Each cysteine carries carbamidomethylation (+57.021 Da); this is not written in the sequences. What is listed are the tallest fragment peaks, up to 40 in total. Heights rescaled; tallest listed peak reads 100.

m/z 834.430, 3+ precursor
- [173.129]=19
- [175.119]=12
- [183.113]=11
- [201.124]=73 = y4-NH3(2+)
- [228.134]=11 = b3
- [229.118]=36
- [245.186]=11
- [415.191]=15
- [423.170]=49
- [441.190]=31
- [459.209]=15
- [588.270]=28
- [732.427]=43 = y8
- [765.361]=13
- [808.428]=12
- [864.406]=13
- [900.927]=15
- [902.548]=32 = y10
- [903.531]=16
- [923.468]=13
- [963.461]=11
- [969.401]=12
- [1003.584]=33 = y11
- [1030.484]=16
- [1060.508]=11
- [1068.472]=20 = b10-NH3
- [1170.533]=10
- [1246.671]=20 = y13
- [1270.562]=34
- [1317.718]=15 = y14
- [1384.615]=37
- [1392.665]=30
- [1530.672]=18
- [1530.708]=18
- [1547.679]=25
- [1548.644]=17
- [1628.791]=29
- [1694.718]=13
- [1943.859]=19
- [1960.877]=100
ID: GAVNEVSWNQVAGWTGLGGSLLGTK - 90%
Elemental formula: C111H173N31O35; Calculated mass: 2500.2710 Da; Matched intensity: 26%; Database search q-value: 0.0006; Species: Danio rerio

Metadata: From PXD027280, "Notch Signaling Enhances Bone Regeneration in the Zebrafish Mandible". Organism: Danio rerio. Experimental condition: material: regenerating mandible tissue. The protease here was trypsin. Measurements were performed with Q Exactive HF as the instrument. Fragments with a clear isotope pattern were recalculated as singly charged ions.